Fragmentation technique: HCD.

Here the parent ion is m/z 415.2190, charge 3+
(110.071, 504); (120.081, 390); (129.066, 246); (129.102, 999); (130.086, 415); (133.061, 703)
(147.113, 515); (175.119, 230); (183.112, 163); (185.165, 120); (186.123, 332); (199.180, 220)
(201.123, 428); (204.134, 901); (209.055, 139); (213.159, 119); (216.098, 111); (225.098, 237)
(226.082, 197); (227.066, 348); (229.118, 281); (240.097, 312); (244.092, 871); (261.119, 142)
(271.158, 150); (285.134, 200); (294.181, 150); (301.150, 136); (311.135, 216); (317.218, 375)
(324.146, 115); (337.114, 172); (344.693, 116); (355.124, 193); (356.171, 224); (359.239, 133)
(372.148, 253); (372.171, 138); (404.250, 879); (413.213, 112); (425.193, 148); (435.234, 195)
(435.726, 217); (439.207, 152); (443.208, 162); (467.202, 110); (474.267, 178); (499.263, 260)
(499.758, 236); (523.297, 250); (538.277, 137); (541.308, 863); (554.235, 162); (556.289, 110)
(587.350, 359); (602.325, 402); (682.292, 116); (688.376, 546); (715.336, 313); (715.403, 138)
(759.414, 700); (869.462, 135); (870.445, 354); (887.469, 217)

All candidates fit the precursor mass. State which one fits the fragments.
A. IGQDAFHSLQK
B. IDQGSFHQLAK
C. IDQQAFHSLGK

The answer is C, IDQQAFHSLGK.

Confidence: 99%
Fragment ions: 147.11 (y1 +K); 204.13 (y2 +G); 317.22 (y3 +L); 404.25 (y4 +S); 541.31 (y5 +H); 271.16 (y5²⁺); 688.38 (y6 +F); 344.69 (y6²⁺); 759.41 (y7 +A); 887.47 (y8 +Q); 229.12 (b2 +ID); 129.10 (y1-H2O); 130.09 (y1-NH3); 186.12 (y2-H2O); 523.30 (y5-H2O); 869.46 (y8-H2O); 870.45 (y8-NH3); 435.23 (y8-H2O²⁺); 435.73 (y8-NH3²⁺); 499.26 (y9-H2O²⁺); 499.76 (y9-NH3²⁺); 201.12 (a2); 216.10 (DQ-CO internal); 225.10 (HS internal); 244.09 (DQ internal); 285.13 (FH internal); 356.17 (AFH internal); 372.15 (DQQ internal); 110.07 (H immonium); 120.08 (F immonium)